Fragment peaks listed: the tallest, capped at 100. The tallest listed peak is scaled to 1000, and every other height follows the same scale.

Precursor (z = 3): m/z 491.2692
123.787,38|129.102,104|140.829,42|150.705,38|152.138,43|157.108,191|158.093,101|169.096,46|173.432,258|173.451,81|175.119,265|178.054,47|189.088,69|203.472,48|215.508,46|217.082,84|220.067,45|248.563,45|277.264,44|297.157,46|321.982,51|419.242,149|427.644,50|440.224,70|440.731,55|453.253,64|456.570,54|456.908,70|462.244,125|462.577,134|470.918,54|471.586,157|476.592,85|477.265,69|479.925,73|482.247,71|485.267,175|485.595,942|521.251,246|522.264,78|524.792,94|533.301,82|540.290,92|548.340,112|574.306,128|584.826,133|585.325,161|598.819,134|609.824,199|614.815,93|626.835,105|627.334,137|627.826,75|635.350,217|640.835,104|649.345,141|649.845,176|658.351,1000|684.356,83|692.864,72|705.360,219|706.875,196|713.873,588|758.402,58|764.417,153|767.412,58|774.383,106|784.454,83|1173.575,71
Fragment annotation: 175.12 = y1, 658.35 = y10 2+, 157.11 = b2 2+, 784.45 = b6, 585.33 = b9 2+, 649.35 = b10 2+, 158.09 = y1-NH3, 649.85 = y10-NH3 2+, 640.84 = b10-NH3 2+, 485.27 = precursor-H2O 3+, 485.60 = precursor-NH3 3+
Peptide matches:
1) RRQVLMEQQQR (confidence 0.45)
2) other (confidence 0.55)
Precursor neutral mass: 1470.786 Da

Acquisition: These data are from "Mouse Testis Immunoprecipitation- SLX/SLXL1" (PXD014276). The sample is from Mus musculus. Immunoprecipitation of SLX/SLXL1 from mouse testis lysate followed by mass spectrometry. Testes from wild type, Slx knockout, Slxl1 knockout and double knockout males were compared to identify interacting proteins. The sample: material: testis lysate; treatment: SLX/SLXL1 antibody immunoprecipitation. The protease here was trypsin. Ion dissociation was performed by HCD.